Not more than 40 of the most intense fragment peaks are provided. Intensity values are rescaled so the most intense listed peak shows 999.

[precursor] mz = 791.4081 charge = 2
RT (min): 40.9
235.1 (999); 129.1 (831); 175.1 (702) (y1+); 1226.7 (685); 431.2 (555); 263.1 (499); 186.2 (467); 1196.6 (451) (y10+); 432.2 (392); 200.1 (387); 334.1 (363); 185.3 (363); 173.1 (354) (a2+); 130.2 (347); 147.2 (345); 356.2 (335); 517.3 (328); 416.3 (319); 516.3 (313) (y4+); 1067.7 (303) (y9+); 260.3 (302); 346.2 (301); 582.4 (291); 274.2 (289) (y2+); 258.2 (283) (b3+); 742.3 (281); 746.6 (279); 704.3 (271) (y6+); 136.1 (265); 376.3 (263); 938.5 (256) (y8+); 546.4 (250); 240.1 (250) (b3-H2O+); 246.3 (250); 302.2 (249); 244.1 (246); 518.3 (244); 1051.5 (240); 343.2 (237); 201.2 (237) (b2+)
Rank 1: LSGKEESFTSLEVR
Confidence: 0.99
Alternatives: none
PTMs: none
Chemical formula: C68H112N18O25
Calculated monoisotopic mass: 1580.8046 Da
Precursor mass error: -1.9 ppm
Backbone bonds with an ion: 9 of 13
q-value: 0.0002
Source protein: Transcriptional regulator ATRX (ATRX, P46100)
Position in protein: 924-937
Species: Homo sapiens
Residues the ladder does not order: L1-S2, S7-F8, T9-S10, L11-E12

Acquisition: Sample source (organism): Homo sapiens. Cells lysed in T-PER with sonication, FASP trypsin digestion, high-pH reversed-phase tip fractionation into six fractions; nanoLC C18 80-min gradient on Orbitrap Fusion Lumos, DDA with HCD and ion-trap MS2. The sample: run type: fraction series; strain: HCCLM3; material: cultured cells; health: hepatocellular carcinoma; medium: DMEM with 10% fetal bovine serum; extract: whole-cell lysate tryptic peptides, high-pH reversed-phase fractionated; fraction: 3. The peptides result from digestion with trypsin. The experiment used HCD for fragmentation. The fragment scans are low resolution (about ±0.5 m/z).